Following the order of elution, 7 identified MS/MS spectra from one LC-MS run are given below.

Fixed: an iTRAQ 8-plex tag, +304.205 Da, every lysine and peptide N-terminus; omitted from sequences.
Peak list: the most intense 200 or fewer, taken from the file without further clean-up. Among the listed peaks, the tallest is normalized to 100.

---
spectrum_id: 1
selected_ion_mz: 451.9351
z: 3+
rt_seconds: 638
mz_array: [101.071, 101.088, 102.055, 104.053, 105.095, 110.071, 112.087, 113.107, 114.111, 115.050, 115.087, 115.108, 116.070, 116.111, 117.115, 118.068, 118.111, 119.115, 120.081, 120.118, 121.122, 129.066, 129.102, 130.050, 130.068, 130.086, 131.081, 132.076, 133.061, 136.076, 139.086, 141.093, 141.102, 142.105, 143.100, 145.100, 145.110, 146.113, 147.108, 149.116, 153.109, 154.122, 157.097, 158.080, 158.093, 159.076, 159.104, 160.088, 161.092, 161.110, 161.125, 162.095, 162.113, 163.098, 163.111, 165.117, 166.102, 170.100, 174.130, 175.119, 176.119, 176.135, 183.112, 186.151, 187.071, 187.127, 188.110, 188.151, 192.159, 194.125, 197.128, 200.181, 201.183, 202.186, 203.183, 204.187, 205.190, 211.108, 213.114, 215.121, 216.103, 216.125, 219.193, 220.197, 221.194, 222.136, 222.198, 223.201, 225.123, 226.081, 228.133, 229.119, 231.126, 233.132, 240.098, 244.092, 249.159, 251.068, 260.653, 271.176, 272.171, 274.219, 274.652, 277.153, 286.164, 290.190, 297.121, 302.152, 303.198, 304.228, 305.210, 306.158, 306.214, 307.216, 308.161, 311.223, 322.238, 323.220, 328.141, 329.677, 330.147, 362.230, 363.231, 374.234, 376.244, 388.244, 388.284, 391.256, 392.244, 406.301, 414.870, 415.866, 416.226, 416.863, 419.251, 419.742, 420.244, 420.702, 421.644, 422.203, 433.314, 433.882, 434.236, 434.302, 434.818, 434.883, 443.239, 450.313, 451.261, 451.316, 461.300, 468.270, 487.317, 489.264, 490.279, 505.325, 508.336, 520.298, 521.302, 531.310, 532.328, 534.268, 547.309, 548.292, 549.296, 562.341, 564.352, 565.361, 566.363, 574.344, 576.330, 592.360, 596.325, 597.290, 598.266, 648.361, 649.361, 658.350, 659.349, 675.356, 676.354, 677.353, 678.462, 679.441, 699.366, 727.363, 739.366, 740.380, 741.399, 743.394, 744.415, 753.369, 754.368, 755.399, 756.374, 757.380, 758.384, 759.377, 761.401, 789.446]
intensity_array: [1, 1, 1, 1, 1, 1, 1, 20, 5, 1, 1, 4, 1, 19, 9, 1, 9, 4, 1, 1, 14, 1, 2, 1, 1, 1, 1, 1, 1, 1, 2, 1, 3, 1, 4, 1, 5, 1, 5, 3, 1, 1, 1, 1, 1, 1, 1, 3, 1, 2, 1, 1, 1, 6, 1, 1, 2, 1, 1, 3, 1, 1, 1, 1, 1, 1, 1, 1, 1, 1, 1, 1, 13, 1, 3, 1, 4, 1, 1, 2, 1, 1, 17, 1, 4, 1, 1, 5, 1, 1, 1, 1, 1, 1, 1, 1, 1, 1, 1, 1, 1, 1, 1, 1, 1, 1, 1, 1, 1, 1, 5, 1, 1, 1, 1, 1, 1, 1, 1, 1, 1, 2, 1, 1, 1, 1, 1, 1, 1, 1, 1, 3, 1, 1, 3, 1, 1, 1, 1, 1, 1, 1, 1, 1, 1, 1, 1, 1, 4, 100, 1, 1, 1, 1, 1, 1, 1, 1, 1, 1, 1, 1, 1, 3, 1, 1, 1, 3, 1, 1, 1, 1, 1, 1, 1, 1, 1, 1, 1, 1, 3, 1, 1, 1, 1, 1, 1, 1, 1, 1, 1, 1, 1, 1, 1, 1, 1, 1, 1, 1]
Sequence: GGEQINK
Estimated confidence: probable
Other candidates: none in contention
Theoretical neutral mass: 1352.7873 Da; Matched intensity: 31%; Bonds covered: 5 of 6; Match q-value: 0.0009
Peaks accounted for:
* 565.361 = y2 +NK
* 468.270 = y5++ +EQI
* 362.230 = b1 +G
* 419.251 = b2 +G
* 548.292 = b3 +E
* 676.354 = b4 +Q
* 391.256 = a2
* 520.298 = a3
* 101.071 = Q immonium
* 102.055 = E immonium
* 305.210 = whole tag
* 113.107 = tag reporter
* 114.111 = tag reporter
* 115.108 = tag reporter
* 116.111 = tag reporter
* 117.115 = tag reporter
* 118.111 = tag reporter
* 119.115 = tag reporter
* 120.118 = tag reporter
* 121.122 = tag reporter
* 306.214 = whole tag M+1
* 363.231 = b1 M+1
* 521.302 = a3 M+1
* 549.296 = b3 M+1
* 566.363 = y2 M+1
* 677.353 = b4 M+1

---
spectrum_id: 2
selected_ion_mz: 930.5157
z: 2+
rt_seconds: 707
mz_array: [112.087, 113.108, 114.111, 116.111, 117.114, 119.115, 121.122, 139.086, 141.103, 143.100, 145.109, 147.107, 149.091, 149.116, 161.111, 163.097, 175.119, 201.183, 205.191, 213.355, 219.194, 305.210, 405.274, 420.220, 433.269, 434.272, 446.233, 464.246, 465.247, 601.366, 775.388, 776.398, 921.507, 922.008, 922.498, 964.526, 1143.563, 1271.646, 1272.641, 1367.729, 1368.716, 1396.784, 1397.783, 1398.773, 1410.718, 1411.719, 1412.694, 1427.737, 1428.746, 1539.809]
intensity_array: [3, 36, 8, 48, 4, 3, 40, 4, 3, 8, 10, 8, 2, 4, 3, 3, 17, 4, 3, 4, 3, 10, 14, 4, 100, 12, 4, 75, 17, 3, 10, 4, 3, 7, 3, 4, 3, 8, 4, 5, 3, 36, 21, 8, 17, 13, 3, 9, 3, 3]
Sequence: QPAVTAGRPVDTTSR
Estimated confidence: probable
Other candidates: none in contention
Theoretical neutral mass: 1859.0168 Da; Matched intensity: 83%; Bonds covered: 5 of 14; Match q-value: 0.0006; From protein: Dynein light intermediate chain (A0A3Q1H4S3)
Peaks accounted for:
* 175.119 = y1 +R
* 464.246 = y4 +TTS
* 775.388 = y7 +PVD
* 1427.737 = y14
* 433.269 = b1 +Q
* 601.366 = b3 +PA
* 1396.784 = b11
* 446.233 = y4-H2O
* 1143.563 = y11-NH3
* 1410.718 = y14-NH3
* 405.274 = a1
* 921.507 = prec-H2O++
* 922.008 = prec-NH3++
* 112.087 = R-NH3 immonium
* 305.210 = whole tag
* 113.108 = tag reporter
* 114.111 = tag reporter
* 116.111 = tag reporter
* 117.114 = tag reporter
* 119.115 = tag reporter
* 121.122 = tag reporter
* 434.272 = b1 M+1
* 465.247 = y4 M+1
* 776.398 = y7 M+1
* 1397.783 = b11 M+1
* 1411.719 = y14-NH3 M+1
* 1428.746 = y14 M+1

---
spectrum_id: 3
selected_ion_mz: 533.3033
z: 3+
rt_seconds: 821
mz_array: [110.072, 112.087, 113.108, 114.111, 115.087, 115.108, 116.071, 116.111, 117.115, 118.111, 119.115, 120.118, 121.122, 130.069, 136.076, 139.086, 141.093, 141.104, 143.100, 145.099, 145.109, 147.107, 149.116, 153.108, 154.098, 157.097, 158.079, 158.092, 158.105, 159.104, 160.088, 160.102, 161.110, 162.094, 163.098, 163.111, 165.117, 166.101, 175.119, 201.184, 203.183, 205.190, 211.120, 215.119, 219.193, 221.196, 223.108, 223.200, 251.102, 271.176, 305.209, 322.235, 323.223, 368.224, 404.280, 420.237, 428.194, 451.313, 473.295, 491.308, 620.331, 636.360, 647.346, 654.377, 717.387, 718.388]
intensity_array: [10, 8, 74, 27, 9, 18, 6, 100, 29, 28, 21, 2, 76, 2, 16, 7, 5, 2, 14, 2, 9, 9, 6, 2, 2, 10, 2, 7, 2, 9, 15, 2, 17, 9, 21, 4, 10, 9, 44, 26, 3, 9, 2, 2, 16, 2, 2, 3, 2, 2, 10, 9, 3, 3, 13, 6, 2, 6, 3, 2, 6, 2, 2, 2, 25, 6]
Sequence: VSYARPSSASIR
Estimated confidence: confident
Other candidates: none in contention
Theoretical neutral mass: 1596.8891 Da; Matched intensity: 65%; Bonds covered: 6 of 11; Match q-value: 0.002
Peaks accounted for:
* 175.119 = y1 +R
* 620.331 = y6
* 717.387 = y7 +P
* 404.280 = b1 +V
* 491.308 = b2 +S
* 654.377 = b3 +Y
* 158.092 = y1-NH3
* 271.176 = y2-NH3
* 473.295 = b2-H2O
* 636.360 = b3-H2O
* 647.346 = b10-NH3++
* 112.087 = R-NH3 immonium
* 136.076 = Y immonium
* 305.209 = whole tag
* 113.108 = tag reporter
* 114.111 = tag reporter
* 115.108 = tag reporter
* 116.111 = tag reporter
* 117.115 = tag reporter
* 118.111 = tag reporter
* 119.115 = tag reporter
* 120.118 = tag reporter
* 121.122 = tag reporter
* 718.388 = y7 M+1

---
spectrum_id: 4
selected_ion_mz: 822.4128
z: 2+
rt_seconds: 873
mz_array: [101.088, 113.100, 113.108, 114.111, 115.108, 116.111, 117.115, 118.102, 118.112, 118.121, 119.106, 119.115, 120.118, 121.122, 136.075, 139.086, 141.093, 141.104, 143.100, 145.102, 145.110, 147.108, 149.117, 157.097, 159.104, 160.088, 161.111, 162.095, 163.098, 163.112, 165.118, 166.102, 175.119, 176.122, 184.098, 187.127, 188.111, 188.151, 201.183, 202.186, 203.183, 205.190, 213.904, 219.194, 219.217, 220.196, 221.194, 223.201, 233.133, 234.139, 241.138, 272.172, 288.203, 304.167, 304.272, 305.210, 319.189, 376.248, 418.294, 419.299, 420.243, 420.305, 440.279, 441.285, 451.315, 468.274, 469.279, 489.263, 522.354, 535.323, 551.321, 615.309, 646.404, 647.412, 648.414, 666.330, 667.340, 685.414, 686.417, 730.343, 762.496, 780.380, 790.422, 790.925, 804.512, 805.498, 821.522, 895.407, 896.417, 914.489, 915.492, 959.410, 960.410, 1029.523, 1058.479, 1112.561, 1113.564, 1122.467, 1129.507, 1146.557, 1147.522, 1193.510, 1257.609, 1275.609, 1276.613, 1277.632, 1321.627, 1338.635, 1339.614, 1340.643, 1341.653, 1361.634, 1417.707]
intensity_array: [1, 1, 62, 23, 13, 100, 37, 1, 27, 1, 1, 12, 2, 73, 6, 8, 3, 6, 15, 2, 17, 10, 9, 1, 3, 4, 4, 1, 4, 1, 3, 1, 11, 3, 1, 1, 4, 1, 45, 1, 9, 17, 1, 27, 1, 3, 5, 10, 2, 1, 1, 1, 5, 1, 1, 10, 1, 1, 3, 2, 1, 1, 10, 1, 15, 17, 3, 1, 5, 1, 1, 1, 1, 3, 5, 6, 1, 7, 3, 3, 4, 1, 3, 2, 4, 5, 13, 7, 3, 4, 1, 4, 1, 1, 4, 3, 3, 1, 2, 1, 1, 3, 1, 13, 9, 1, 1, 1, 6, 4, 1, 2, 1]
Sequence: YM(ox)DNDYAK
Estimated confidence: confident
Other candidates: none in contention
Theoretical neutral mass: 1642.8122 Da; Matched intensity: 56%; Bonds covered: 6 of 7; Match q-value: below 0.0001; From protein: Gamma-soluble NSF attachment protein (A0A3Q1GNK1)
Peaks accounted for:
* 451.315 = y1 +K
* 522.354 = y2 +A
* 685.414 = y3 +Y
* 914.489 = y5 +ND
* 1029.523 = y6 +D
* 468.274 = b1 +Y
* 615.309 = b2 +M(ox)
* 730.343 = b3 +D
* 959.410 = b5 +ND
* 1122.467 = b6 +Y
* 1193.510 = b7 +A
* 780.380 = b4-CH4SO
* 895.407 = b5-CH4SO
* 1129.507 = b7-CH4SO
* 440.279 = a1
* 136.075 = Y immonium
* 305.210 = whole tag
* 113.108 = tag reporter
* 114.111 = tag reporter
* 115.108 = tag reporter
* 116.111 = tag reporter
* 117.115 = tag reporter
* 118.102 = tag reporter
* 118.112 = tag reporter
* 118.121 = tag reporter
* 119.106 = tag reporter
* 119.115 = tag reporter
* 120.118 = tag reporter
* 121.122 = tag reporter
* 441.285 = a1 M+1
* 469.279 = b1 M+1
* 686.417 = y3 M+1
* 896.417 = b5-CH4SO M+1
* 915.492 = y5 M+1
* 960.410 = b5 M+1

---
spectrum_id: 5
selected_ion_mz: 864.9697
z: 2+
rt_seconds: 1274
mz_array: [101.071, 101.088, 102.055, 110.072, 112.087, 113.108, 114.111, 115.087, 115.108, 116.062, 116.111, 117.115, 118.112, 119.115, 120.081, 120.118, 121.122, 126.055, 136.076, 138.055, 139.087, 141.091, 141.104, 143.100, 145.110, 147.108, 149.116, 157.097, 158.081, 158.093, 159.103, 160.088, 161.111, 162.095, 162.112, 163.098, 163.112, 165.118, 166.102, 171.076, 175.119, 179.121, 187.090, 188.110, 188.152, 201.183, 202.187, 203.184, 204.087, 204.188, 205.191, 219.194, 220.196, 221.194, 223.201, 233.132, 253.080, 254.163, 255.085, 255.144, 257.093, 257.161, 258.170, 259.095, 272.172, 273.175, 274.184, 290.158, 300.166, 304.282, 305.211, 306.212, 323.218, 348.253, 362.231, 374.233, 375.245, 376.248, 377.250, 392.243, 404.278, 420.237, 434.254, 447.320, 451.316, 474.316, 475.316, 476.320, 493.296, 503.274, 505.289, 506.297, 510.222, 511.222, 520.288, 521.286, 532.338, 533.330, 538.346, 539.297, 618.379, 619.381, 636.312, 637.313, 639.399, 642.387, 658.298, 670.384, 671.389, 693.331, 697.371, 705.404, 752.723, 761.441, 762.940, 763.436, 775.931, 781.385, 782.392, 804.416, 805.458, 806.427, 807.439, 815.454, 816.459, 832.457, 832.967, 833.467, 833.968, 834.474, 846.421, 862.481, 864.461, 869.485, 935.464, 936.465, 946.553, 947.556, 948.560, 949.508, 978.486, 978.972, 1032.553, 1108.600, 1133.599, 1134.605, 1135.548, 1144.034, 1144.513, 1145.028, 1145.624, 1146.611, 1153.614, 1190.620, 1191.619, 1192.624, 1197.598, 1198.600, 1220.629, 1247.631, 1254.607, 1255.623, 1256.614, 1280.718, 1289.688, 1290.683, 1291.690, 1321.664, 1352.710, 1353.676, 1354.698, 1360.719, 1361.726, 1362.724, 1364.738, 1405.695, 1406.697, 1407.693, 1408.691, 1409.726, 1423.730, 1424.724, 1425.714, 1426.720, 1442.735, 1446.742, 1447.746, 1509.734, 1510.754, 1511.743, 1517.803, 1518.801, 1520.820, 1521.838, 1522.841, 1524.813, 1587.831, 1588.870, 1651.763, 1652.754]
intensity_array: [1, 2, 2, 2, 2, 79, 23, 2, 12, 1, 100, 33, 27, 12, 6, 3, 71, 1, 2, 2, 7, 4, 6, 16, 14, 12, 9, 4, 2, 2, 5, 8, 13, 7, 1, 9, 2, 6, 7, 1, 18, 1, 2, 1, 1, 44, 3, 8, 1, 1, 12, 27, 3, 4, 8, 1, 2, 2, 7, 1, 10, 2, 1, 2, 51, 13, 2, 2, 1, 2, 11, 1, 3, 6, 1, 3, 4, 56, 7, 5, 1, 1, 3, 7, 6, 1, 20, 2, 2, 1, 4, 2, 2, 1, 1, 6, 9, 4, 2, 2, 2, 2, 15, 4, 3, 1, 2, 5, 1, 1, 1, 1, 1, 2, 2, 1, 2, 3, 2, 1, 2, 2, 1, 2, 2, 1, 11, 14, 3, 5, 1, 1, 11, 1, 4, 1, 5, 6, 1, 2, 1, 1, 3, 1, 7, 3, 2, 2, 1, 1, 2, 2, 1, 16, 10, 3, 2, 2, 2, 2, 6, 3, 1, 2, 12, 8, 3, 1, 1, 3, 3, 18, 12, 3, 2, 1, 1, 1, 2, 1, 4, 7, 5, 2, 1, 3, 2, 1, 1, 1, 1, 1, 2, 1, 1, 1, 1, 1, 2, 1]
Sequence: AVGPSSTQLYM(ox)VR
Estimated confidence: confident
Other candidates: none in contention
Theoretical neutral mass: 1727.9183 Da; Matched intensity: 46%; Bonds covered: 7 of 12; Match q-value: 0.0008
Peaks accounted for:
* 175.119 = y1 +R
* 274.184 = y2 +V
* 697.371 = y5 +LYM(ox)
* 1197.598 = y10
* 1254.607 = y11 +G
* 1353.676 = y12 +V
* 376.248 = b1 +A
* 475.316 = b2 +V
* 532.338 = b3 +G
* 1032.553 = b8
* 1145.624 = b9 +L
* 158.093 = y1-NH3
* 257.161 = y2-NH3
* 520.288 = y4-CH4SO
* 949.508 = y8-CH4SO
* 348.253 = a1
* 447.320 = a2
* 832.967 = prec-CH4SO++
* 101.071 = Q immonium
* 112.087 = R-NH3 immonium
* 136.076 = Y immonium
* 305.211 = whole tag
* 113.108 = tag reporter
* 114.111 = tag reporter
* 115.108 = tag reporter
* 116.111 = tag reporter
* 117.115 = tag reporter
* 118.112 = tag reporter
* 119.115 = tag reporter
* 120.118 = tag reporter
* 121.122 = tag reporter
* 306.212 = whole tag M+1
* 377.250 = b1 M+1
* 476.320 = b2 M+1
* 833.467 = prec-CH4SO++ M+1
* 833.968 = prec-CH4SO++ M+2
* 834.474 = prec-CH4SO++ M+3
* 1198.600 = y10 M+1

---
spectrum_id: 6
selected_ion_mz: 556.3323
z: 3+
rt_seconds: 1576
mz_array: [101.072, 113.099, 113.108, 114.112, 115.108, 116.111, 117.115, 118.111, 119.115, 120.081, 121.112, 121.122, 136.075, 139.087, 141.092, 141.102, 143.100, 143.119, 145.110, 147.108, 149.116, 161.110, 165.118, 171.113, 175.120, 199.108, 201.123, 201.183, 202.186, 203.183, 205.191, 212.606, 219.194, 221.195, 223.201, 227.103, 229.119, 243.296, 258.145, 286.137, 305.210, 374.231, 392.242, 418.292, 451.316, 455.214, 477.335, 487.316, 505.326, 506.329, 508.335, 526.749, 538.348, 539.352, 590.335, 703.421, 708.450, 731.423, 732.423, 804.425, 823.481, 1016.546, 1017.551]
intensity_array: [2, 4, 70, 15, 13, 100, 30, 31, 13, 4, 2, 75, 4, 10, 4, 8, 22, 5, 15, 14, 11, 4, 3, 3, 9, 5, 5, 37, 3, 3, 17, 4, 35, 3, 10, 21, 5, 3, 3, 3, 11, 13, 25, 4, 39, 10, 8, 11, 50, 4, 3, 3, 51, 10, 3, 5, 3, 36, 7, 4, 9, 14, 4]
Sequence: SLPEIDGLSK
Estimated confidence: confident
Other candidates: none in contention
Theoretical neutral mass: 1665.9763 Da; Matched intensity: 73%; Bonds covered: 8 of 9; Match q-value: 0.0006
Peaks accounted for:
* 451.316 = y1 +K
* 538.348 = y2 +S
* 708.450 = y4 +GL
* 823.481 = y5 +D
* 392.242 = b1 +S
* 505.326 = b2 +L
* 731.423 = b4 +PE
* 1016.546 = b7 +IDG
* 487.316 = b2-H2O
* 477.335 = a2
* 703.421 = a4
* 143.119 = int(GL-CO)
* 171.113 = int(GL)
* 199.108 = int(PE-CO)
* 201.123 = int(LS)
* 227.103 = int(PE)
* 229.119 = int(ID)
* 258.145 = int(GLS)
* 286.137 = int(IDG)
* 455.214 = int(PEID)
* 305.210 = whole tag
* 113.108 = tag reporter
* 114.112 = tag reporter
* 115.108 = tag reporter
* 116.111 = tag reporter
* 117.115 = tag reporter
* 118.111 = tag reporter
* 119.115 = tag reporter
* 121.112 = tag reporter
* 121.122 = tag reporter
* 506.329 = b2 M+1
* 539.352 = y2 M+1
* 732.423 = b4 M+1
* 1017.551 = b7 M+1

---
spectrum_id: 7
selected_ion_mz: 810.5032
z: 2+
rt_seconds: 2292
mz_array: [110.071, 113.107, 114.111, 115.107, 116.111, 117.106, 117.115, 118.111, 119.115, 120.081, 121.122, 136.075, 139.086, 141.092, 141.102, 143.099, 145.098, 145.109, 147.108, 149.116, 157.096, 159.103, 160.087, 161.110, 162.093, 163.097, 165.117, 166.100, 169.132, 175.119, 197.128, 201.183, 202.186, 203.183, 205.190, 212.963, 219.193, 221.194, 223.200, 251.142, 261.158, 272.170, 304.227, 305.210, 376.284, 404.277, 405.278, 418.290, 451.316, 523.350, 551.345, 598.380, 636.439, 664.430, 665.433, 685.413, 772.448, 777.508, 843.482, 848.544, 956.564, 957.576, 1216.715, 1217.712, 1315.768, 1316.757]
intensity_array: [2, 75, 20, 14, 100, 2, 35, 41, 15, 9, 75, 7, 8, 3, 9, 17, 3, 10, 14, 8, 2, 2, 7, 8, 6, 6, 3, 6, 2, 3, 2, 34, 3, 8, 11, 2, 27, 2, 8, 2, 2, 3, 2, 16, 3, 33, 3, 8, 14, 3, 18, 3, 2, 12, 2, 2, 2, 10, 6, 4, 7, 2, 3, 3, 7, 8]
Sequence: VFLLASSFK
Estimated confidence: confident
Other candidates: none in contention
Theoretical neutral mass: 1618.9908 Da; Matched intensity: 66%; Bonds covered: 8 of 8; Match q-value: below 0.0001; From protein: Leucine-rich glioma-inactivated protein 1 (A0A3Q1FD13)
Peaks accounted for:
* 451.316 = y1 +K
* 598.380 = y2 +F
* 685.413 = y3 +S
* 772.448 = y4 +S
* 843.482 = y5 +A
* 956.564 = y6 +L
* 1216.715 = y8 +FL
* 404.277 = b1 +V
* 551.345 = b2 +F
* 664.430 = b3 +L
* 777.508 = b4 +L
* 848.544 = b5 +A
* 376.284 = a1
* 523.350 = a2
* 636.439 = a3
* 305.210 = whole tag
* 113.107 = tag reporter
* 114.111 = tag reporter
* 115.107 = tag reporter
* 116.111 = tag reporter
* 117.106 = tag reporter
* 117.115 = tag reporter
* 118.111 = tag reporter
* 119.115 = tag reporter
* 121.122 = tag reporter
* 405.278 = b1 M+1
* 665.433 = b3 M+1
* 1217.712 = y8 M+1

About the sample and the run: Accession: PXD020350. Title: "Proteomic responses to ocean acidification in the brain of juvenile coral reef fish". This one is from Acanthochromis polyacanthus. enzyme=trypsin. The mass spectrometer used for acquisition was Q Exactive HF.